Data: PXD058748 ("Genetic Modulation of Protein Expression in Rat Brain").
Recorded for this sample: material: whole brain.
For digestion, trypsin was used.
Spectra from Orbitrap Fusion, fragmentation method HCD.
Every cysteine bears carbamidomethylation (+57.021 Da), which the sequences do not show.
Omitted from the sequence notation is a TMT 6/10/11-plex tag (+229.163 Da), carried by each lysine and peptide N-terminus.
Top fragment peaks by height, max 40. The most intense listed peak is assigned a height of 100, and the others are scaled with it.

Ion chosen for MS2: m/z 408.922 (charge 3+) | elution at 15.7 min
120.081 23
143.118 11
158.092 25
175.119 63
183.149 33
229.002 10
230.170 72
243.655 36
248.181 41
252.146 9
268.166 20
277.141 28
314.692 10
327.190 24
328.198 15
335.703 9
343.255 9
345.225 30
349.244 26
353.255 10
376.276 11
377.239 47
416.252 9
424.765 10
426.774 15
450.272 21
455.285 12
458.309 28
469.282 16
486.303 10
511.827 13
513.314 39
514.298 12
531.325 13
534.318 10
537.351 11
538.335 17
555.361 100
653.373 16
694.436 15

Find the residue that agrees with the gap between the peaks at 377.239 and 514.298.
Taking the difference yields 137.059, in agreement with histidine (H), residue mass 137.059.

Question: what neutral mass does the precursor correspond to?
A neutral mass of 1223.744 Da follows from (m/z − 1.00728) × 3.

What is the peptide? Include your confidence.
FHRPIGLR - 99%

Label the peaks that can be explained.
175.119 is y1, 345.225 is y3, 458.309 is y4, 555.361 is y5, 424.765 is y7^2+, 377.239 is b1, 514.298 is b2, 335.703 is b3^2+, 469.282 is b6^2+, 158.092 is y1-NH3, 328.198 is y3-NH3, 538.335 is y5-NH3, 694.436 is y6-NH3, 416.252 is y7-NH3^2+, 653.373 is b3-NH3, 327.190 is b3-NH3^2+, 349.244 is a1, 486.303 is a2, 268.166 is int(PIG), 120.081 is Imm-F, 230.170 is whole tag

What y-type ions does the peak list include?
y1, y3, y4, y5 and y7.

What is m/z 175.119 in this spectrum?
Ion y1 is the peak at m/z 175.119: the last residue (R), charge 1+.